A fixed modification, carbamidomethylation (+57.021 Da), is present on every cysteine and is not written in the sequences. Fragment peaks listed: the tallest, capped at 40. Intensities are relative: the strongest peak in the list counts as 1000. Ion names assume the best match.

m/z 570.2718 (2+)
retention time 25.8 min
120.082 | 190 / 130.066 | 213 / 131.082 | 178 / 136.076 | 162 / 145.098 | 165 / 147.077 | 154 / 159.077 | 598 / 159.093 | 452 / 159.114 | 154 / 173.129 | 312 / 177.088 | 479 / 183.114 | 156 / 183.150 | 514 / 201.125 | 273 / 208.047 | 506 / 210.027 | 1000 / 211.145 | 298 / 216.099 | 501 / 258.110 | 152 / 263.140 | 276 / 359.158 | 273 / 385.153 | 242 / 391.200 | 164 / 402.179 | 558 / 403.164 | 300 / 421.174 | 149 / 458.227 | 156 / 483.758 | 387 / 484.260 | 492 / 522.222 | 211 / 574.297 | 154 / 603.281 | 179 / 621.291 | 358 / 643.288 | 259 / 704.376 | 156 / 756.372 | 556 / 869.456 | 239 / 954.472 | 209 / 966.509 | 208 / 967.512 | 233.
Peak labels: {"177.088": "y2 +TG", "201.125": "b2 +VT", "458.227": "b4 +EQ", "621.291": "b5 +Y", "159.077": "y2-18", "216.099": "y3-18", "402.179": "y4-18", "183.114": "b2-18", "603.281": "b5-18", "173.129": "a2", "359.158": "int. TEQ", "391.200": "int. QYV", "403.164": "int. EQY-18", "421.174": "int. EQY", "522.222": "int. TEQY", "136.076": "Imm-Y", "159.093": "Imm-W"}
Call: VTEQYVWGTG, probability 0.80
Observed mass: 1138.529 Da

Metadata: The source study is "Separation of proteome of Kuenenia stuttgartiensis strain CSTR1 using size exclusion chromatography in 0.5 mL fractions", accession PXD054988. Species: Candidatus Kuenenia stuttgartensis. Conditions of this sample: run type: fraction series; strain: CSTR1; material: cell extract; extract: size exclusion fraction F4 (0.5 mL); fraction: F4. The proteins underwent trypsin digestion. Setup: Orbitrap Fusion, HCD.